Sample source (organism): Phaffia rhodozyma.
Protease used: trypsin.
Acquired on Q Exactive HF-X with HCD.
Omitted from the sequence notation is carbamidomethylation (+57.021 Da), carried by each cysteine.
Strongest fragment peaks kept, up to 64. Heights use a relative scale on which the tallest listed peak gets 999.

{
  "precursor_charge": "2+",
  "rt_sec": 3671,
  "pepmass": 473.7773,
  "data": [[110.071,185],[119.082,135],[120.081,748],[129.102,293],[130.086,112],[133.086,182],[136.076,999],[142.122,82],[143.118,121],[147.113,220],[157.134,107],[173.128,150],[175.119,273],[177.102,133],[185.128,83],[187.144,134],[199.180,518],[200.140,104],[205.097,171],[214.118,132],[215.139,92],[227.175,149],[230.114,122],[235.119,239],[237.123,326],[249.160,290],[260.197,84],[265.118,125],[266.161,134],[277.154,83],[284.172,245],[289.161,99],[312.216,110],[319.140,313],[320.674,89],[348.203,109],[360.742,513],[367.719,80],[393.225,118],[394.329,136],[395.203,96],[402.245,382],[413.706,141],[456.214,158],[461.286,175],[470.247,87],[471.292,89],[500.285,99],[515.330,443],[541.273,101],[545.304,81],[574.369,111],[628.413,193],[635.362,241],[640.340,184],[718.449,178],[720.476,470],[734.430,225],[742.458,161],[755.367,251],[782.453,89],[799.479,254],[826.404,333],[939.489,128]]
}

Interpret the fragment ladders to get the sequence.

The precursor m/z of 473.7773 at charge 2+ translates to a neutral mass of 945.540 Da.

The y-ion series, read from the C-terminus, with a start of 19.018 (water plus a proton):
y1 175.119: +156.101 = R
y2 289.161: +114.042 = N
y3 402.245: +113.084 = L/I
y4 515.330: +113.085 = L/I
y5 628.413: +113.083 = L/I
y6 742.458: +114.045 = N
y7 799.479: +57.021 = G
Spacing between the final y ion and MH+: 147.07 = F

b ions: N-terminus first, starting mass one proton (1.007):
b2 205.097: +204.090 = maybe F + G; order not shown
b3 319.140: +114.043 = N
b5 545.304: +226.164 = tentatively L/I + L/I
Step from the final b ion to the whole peptide (MH+ - H2O): 383.23 = a gap that this step does not resolve

matched_peptide = FGNLIINR; calculated_mass = 945.540 Da. The mass differences alone cannot distinguish L from I.

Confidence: 99%
Peak annotations: 175.119 y1, 289.161 y2, 402.245 y3, 515.330 y4, 628.413 y5, 742.458 y6, 799.479 y7, 205.097 b2, 319.140 b3, 545.304 b5, 782.453 y7-NH3, 177.102 a2, 120.081 Imm-F